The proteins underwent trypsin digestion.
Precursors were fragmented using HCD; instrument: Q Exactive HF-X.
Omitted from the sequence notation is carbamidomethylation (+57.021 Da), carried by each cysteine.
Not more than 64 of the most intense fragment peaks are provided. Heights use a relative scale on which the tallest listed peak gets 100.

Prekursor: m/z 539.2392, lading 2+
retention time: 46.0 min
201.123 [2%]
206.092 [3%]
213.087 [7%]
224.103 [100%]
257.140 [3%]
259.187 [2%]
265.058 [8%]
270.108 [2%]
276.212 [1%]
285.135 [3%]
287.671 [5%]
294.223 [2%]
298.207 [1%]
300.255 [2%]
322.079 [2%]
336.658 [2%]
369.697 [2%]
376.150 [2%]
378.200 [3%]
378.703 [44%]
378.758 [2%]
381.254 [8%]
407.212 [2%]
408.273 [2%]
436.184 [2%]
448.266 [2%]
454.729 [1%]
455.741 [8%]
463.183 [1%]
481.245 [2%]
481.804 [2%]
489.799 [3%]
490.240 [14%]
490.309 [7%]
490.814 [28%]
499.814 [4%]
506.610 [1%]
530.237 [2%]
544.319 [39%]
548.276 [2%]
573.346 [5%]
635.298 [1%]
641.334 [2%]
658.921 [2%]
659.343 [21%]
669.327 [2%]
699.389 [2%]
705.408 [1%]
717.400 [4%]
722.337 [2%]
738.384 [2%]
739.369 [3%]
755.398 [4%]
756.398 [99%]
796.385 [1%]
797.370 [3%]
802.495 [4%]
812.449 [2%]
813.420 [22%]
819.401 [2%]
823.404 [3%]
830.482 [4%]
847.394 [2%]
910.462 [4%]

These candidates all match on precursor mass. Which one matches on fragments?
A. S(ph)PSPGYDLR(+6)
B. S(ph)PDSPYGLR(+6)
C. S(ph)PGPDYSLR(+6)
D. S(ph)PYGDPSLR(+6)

C - S(ph)PGPDYSLR(+6). Match counts for b and y ions: 6 for A, 6 for B, 11 for C and 7 for D.

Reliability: near certain
Matched peaks:
201.123	internal-SL
213.087	internal-PD
224.103	b3-H3PO4
265.058	b2
270.108	internal-GPD
276.212	y2-H2O
294.223	y2
322.079	b3
369.697	y6-H2O++
376.150	internal-PDY
378.703	y6++
381.254	y3
407.212	y7++
436.184	b5-H3PO4
455.741	y8++
463.183	internal-PDYS
530.237	p-H2O++
544.319	y4
641.334	y5-H2O
659.343	y5
738.384	y6-H2O
739.369	y6-NH3
756.398	y6
796.385	y7-NH3
813.420	y7